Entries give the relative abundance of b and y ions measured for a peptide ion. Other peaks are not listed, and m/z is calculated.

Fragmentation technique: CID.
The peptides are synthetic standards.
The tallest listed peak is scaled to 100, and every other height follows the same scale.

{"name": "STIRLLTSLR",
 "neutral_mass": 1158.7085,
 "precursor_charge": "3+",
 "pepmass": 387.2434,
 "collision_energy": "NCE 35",
 "peak_list": [[175.119,3,"y1"],[189.087,17,"b2"],[229.640,2,"b4^2"],[238.645,5,"y4^2"],[286.182,3,"b5^2"],[288.203,3,"y2"],[295.187,1,"y5^2"],[342.724,23,"b6^2"],[375.235,100,"y3"],[393.248,3,"b7^2"],[429.780,6,"y7^2"],[436.764,1,"b8^2"],[458.272,3,"b4"],[476.283,48,"y4"],[486.322,76,"y8^2"],[536.846,4,"y9^2"],[571.356,5,"b5"],[589.367,2,"y5"],[684.440,3,"b6"]]}

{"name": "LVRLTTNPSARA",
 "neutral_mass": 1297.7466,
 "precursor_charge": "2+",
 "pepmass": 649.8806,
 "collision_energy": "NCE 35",
 "peak_list": [[213.160,1,"b2"],[246.156,3,"y2"],[317.193,3,"y3"],[342.724,3,"b6^2"],[369.261,5,"b3"],[399.745,3,"b7^2"],[404.225,2,"y4"],[448.272,1,"b8^2"],[465.754,7,"y9^2"],[482.345,14,"b4"],[501.278,22,"y5"],[527.306,3,"b10^2"],[543.804,2,"y10^2"],[583.393,20,"b5"],[593.339,9,"y11^2"],[605.357,100,"b11^2"],[684.440,9,"b6"],[716.369,12,"y7"],[798.483,80,"b7"],[817.416,22,"y8"],[895.536,2,"b8"],[930.500,21,"y9"],[982.568,14,"b9"],[1053.605,20,"b10"]]}

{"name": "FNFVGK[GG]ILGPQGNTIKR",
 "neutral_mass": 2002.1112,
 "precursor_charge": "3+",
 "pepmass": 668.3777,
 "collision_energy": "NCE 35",
 "peak_list": [[262.119,21,"b2"],[303.214,1,"y2"],[316.198,1,"y5^2"],[344.709,2,"y6^2"],[408.738,3,"y7^2"],[409.187,24,"b3"],[416.298,2,"y3"],[457.264,15,"y8^2"],[460.753,2,"b7^2"],[485.775,44,"y9^2"],[508.255,7,"b4"],[517.346,2,"y4"],[542.317,19,"y10^2"],[545.806,2,"b9^2"],[565.277,3,"b5"],[594.332,3,"b10^2"],[598.859,15,"y11^2"],[631.389,10,"y5"],[658.362,3,"b11^2"],[686.872,1,"b12^2"],[688.410,7,"y6"],[719.928,15,"y12^2"],[743.894,3,"b13^2"],[748.439,99,"y13^2"],[794.418,3,"b14^2"],[797.973,100,"y14^2"],[807.415,5,"b6"],[816.469,3,"y7"],[850.960,3,"b15^2"],[871.507,67,"y15^2"],[913.521,4,"y8"],[915.007,3,"b16^2"],[920.499,8,"b7"],[928.529,13,"y16^2"],[970.543,7,"y9"],[1033.583,7,"b8"],[1083.627,2,"y10"],[1090.604,3,"b9"]]}

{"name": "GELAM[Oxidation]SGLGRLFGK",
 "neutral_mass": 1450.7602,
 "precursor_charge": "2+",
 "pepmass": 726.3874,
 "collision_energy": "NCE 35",
 "peak_list": [[204.134,2,"y2"],[300.155,15,"b3"],[351.203,31,"y3"],[371.193,10,"b4"],[464.287,17,"y4"],[467.777,8,"y9^2"],[494.748,6,"b10^2"],[518.228,10,"b5"],[541.295,40,"y10^2"],[551.290,6,"b11^2"],[576.813,58,"y11^2"],[605.260,8,"b6"],[620.388,15,"y5"],[624.824,19,"b12^2"],[633.355,100,"y12^2"],[653.335,21,"b13^2"],[662.281,23,"b7"],[677.409,73,"y6"],[697.877,27,"y13^2"],[775.365,8,"b8"],[790.493,21,"y7"],[832.387,4,"b9"],[847.515,54,"y8"],[934.547,79,"y9"],[988.488,21,"b10"],[1081.582,38,"y10"],[1101.572,40,"b11"],[1152.619,21,"y11"],[1248.641,62,"b12"],[1305.662,27,"b13"]]}

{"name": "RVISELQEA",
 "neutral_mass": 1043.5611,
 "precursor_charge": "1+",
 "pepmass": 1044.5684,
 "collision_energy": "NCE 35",
 "peak_list": [[369.261,2,"b3"],[456.293,7,"b4"],[585.336,32,"b5"],[589.283,1,"y5"],[698.420,11,"b6"],[826.478,16,"b7"],[955.521,100,"b8"]]}

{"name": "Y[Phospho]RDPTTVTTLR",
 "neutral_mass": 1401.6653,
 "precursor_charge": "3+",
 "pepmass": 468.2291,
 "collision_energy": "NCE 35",
 "peak_list": [[175.119,3,"y1"],[245.653,7,"y4^2"],[288.203,8,"y2"],[295.187,20,"y5^2"],[345.711,35,"y6^2"],[357.136,18,"b5^2"],[389.251,31,"y3"],[396.235,2,"y7^2"],[400.138,1,"b2"],[407.660,12,"b6^2"],[444.761,9,"y8^2"],[457.194,100,"b7^2"],[490.298,91,"y4"],[507.718,33,"b8^2"],[515.165,3,"b3"],[558.242,7,"b9^2"],[580.325,2,"y10^2"],[589.367,21,"y5"],[614.784,3,"b10^2"],[690.414,14,"y6"],[713.265,20,"b5"],[814.313,12,"b6"],[913.382,3,"b7"]]}

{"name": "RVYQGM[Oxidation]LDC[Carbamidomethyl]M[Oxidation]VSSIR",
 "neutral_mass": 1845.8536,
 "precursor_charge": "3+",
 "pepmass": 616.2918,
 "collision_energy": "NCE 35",
 "peak_list": [[175.119,3,"y1"],[256.177,3,"b2"],[274.153,5,"b4^2"],[281.171,2,"y5^2"],[288.203,10,"y2"],[302.664,3,"b5^2"],[354.689,9,"y6^2"],[375.235,34,"y3"],[376.181,19,"b6^2"],[419.240,15,"b3"],[432.723,17,"b7^2"],[434.704,35,"y7^2"],[462.267,93,"y4"],[490.237,26,"b8^2"],[492.218,22,"y8^2"],[547.299,27,"b4"],[548.760,30,"y9^2"],[561.336,40,"y5"],[570.252,33,"b9^2"],[604.320,65,"b5"],[622.278,1,"y10^2"],[643.770,30,"b10^2"],[650.788,22,"y11^2"],[693.304,100,"b11^2"],[708.371,26,"y6"],[714.818,9,"y12^2"],[736.820,33,"b12^2"],[751.356,40,"b6"],[780.336,10,"b13^2"],[796.349,9,"y13^2"],[836.878,28,"b14^2"],[845.883,3,"y14^2"],[864.440,78,"b7"],[868.402,34,"y7"],[979.467,17,"b8"],[983.428,25,"y8"],[1096.513,14,"y9"],[1139.497,5,"b9"]]}

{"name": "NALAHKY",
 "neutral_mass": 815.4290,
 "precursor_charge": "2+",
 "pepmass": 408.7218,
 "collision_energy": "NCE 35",
 "peak_list": [[182.081,18,"y1"],[186.087,35,"b2"],[254.137,2,"b5^2"],[299.171,50,"b3"],[310.176,33,"y2"],[316.182,13,"y5^2"],[318.185,7,"b6^2"],[351.700,30,"y6^2"],[370.208,11,"b4"],[447.235,26,"y3"],[507.267,18,"b5"],[518.272,93,"y4"],[631.356,100,"y5"],[635.362,23,"b6"],[702.393,7,"y6"]]}

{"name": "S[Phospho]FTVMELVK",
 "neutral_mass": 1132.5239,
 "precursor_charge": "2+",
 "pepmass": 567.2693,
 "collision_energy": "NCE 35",
 "peak_list": [[246.181,7,"y2"],[315.074,27,"b2"],[359.265,15,"y3"],[410.236,3,"y7^2"],[416.122,34,"b3"],[488.308,32,"y4"],[515.190,21,"b4"],[619.348,100,"y5"],[646.231,11,"b5"],[718.417,61,"y6"],[775.273,6,"b6"],[819.464,55,"y7"],[888.357,6,"b7"],[987.426,19,"b8"]]}

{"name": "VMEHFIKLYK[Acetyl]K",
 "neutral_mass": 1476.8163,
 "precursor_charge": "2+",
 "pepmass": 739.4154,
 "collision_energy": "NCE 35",
 "peak_list": [[231.116,2,"b2"],[317.218,21,"y2"],[360.159,3,"b3"],[480.282,28,"y3"],[491.310,5,"y7^2"],[497.218,20,"b4"],[499.778,5,"b8^2"],[559.840,100,"y8^2"],[581.310,1,"b9^2"],[593.366,43,"y4"],[624.361,63,"y9^2"],[644.286,52,"b5"],[666.363,52,"b10^2"],[689.881,14,"y10^2"],[721.461,80,"y5"],[757.370,60,"b6"],[834.545,54,"y6"],[885.465,13,"b7"],[981.613,69,"y7"],[998.549,22,"b8"],[1118.672,20,"y8"],[1161.613,25,"b9"],[1247.715,11,"y9"],[1331.718,15,"b10"]]}

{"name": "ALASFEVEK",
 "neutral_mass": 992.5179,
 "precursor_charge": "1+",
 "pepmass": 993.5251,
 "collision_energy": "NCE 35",
 "peak_list": [[343.198,3,"b4"],[375.224,48,"y3"],[490.266,12,"b5"],[504.266,51,"y4"],[619.309,68,"b6"],[651.335,58,"y5"],[718.377,60,"b7"],[738.367,100,"y6"],[809.404,99,"y7"],[847.420,41,"b8"],[922.488,7,"y8"]]}

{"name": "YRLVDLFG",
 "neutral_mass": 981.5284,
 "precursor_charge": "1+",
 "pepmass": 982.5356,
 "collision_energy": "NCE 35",
 "peak_list": [[320.172,4,"b2"],[433.256,3,"b3"],[532.324,4,"b4"],[550.287,1,"y5"],[647.351,100,"b5"],[760.435,8,"b6"],[907.504,10,"b7"]]}